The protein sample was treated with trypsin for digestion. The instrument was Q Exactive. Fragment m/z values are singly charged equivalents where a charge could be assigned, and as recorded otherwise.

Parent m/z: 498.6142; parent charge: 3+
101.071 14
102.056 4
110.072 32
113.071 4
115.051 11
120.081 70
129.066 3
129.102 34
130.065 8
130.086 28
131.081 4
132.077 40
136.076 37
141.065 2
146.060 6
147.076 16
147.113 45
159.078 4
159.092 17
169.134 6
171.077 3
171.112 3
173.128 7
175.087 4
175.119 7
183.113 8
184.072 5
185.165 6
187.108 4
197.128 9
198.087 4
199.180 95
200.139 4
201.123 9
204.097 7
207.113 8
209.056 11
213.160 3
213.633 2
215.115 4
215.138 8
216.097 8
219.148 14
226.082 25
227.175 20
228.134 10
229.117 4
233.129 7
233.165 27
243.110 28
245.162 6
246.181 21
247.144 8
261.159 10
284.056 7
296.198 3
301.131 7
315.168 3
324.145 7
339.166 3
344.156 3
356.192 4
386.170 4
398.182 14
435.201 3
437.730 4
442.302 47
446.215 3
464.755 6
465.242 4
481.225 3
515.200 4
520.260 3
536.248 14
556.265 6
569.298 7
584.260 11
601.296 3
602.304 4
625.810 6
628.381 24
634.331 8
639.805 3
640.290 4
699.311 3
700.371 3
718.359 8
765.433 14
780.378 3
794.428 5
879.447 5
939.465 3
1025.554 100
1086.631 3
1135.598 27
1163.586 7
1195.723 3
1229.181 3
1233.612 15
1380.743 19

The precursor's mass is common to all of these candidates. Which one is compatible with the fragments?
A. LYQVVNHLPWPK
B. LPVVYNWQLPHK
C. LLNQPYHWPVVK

C fits best. Series b and y, matched ions: 2 for A, 2 for B and 11 for C.

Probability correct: 99%
Fragment ions: Imm-Q = 101.07 | Imm-H = 110.07 | y1-H2O = 129.10 | y1-NH3 = 130.09 | Imm-Y = 136.08 | y1 = 147.11 | Imm-W = 159.09 | internal PV-CO = 169.13 | y3^2+ = 173.13 | internal PV = 197.13 | a2 = 199.18 | internal LN-CO = 200.14 | internal NQ-CO = 215.12 | b2 = 227.18 | internal LN = 228.13 | internal NQ = 243.11 | y2 = 246.18 | internal PVV = 296.20 | internal YH = 301.13 | internal HW = 324.15 | internal LNQ = 356.19 | internal PYH = 398.18 | y4 = 442.30 | y7^2+ = 464.76 | internal PYHW = 584.26 | y5 = 628.38 | y10^2+ = 634.33 | y6 = 765.43 | internal PYHWPV = 780.38 | y8 = 1025.55 | y11 = 1380.74